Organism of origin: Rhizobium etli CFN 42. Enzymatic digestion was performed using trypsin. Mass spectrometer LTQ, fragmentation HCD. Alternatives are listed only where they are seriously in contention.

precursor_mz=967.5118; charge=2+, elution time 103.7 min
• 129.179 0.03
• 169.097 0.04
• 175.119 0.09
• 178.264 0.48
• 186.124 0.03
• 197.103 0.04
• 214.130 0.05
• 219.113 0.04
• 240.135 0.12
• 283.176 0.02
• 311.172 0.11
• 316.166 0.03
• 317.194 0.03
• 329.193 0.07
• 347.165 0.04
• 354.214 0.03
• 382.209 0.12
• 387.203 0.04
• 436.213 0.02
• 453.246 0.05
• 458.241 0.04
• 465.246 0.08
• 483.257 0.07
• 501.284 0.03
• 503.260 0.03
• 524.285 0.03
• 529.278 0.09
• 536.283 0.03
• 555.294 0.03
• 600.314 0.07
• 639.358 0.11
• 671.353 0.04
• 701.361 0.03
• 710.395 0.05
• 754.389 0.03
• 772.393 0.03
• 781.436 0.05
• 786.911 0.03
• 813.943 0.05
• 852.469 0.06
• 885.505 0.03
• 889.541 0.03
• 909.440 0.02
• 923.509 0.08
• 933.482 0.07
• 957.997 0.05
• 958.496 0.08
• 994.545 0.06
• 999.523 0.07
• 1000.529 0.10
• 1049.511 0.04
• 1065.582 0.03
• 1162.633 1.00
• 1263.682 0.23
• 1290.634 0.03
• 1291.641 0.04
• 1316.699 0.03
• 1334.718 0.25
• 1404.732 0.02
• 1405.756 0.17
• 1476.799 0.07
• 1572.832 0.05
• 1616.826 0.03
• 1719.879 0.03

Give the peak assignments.
y1 +R = 175.119 | y3 +PG = 329.193 | y7 = 639.358 | y8 +A = 710.395 | y9 +A = 781.436 | y10 +A = 852.469 | y11 +A = 923.509 | y12 +A = 994.545 | y13 +A = 1065.582 | y14 +P = 1162.633 | y15 +T = 1263.682 | y16 +A = 1334.718 | y17 +A = 1405.756 | y18 +A = 1476.799 | b2 +FA = 219.113 | b4 +AP = 387.203 | b5 +A = 458.241 | b6 +A = 529.278 | b7 +A = 600.314 | b8 +A = 671.353 | b9 +T = 772.393 | y2-H2O = 214.130 | y16-H2O = 1316.699 | y20-H2O^2 = 813.943 | b9-H2O = 754.389 | a6 = 501.284 | AP internal = 169.097 | AAP internal = 240.135 | AAPA internal = 311.172 | PAAAA internal = 382.209 | PAAAAA internal = 453.246 | PAAAPG internal = 465.246 | PAAAAT internal = 483.257

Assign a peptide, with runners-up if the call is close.
FAAPAAAATPAAAAAAPAAAPGR (0.90)